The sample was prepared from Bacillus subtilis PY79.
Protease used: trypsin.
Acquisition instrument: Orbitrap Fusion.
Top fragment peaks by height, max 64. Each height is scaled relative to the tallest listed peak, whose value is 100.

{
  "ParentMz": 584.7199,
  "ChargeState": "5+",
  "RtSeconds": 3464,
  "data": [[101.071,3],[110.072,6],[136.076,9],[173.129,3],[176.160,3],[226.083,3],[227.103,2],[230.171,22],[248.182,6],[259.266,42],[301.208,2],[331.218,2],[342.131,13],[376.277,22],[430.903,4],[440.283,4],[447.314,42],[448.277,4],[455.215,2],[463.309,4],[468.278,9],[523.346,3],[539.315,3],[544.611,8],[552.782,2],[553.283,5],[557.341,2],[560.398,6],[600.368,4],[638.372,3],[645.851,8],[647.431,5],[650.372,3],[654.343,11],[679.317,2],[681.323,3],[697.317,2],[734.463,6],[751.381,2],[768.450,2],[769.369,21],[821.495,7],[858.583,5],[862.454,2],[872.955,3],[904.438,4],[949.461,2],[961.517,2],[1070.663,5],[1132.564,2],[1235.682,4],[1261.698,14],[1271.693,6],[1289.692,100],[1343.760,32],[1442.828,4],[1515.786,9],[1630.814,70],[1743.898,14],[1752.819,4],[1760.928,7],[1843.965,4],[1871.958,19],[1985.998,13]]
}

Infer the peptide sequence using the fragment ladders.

Precursor neutral mass is 2918.563 Da (m/z 584.7199, charge state 5+).

In the y series, reading runs from the C-terminus and begins at water plus a proton (19.018):
y1 376.277: +357.259 = K(+229.16)
y2 447.314: +71.037 = A
y3 560.398: +113.084 = L/I
y4 647.431: +87.033 = S
y5 734.463: +87.032 = S
y6 821.495: +87.032 = S
From the last y ion to the whole peptide (MH+): 2098.08 = a stretch of undetermined residues

b series from the N-terminal end, starting value H+ (1.007):
b1 331.218: +330.211 = T with the terminal +229.16
b2 468.278: +137.060 = H
b3 539.315: +71.037 = A
b4 654.343: +115.028 = D
b5 769.369: +115.026 = D
b7 1289.692: +520.323 = a gap consistent with K(+229.16) + Y
b9 1515.786: +226.094 = a gap consistent with E + P
b10 1630.814: +115.028 = D
b11 1743.898: +113.084 = L/I
b12 1871.958: +128.060 = Q
b13 1985.998: +114.040 = N

From b 1985.998, y 821.495 and the neutral mass: 113.08 = L/I

Result: (+229.16)-THADD<520.323><226.094>DLQNLSSSLAK(+229.16), incomplete where a mass is shown. Read L as L or I.

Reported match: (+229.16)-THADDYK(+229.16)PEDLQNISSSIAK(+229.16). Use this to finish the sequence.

Gap 520.323 -> YK(+229.16) (520.321)
Gap 226.094 -> PE (226.095)
The whole peptide comes to 2918.559 Da, against 2918.563 measured.

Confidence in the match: 99%
Assignments: b7 (1289.692); b10 (1630.814); y2 (447.314); y1 (376.277); tag ion (230.171); b5 (769.369); b12 (1871.958); a7 (1261.698); b11 (1743.898); b13 (1985.998); int. PED (342.131); b4 (654.343); imm Y (136.076); b2 (468.278); b9 (1515.786); y6 (821.495); imm H (110.072); y3 (560.398); b7-H2O (1271.693); y5 (734.463); y4 (647.431); a12 (1843.965); a2 (440.283); b3 (539.315); imm Q (101.071); b1 (331.218); int. PEDLQN (697.317); int. PEDL (455.215); int. PE (227.103); int. DDYK(+229.16) (751.381)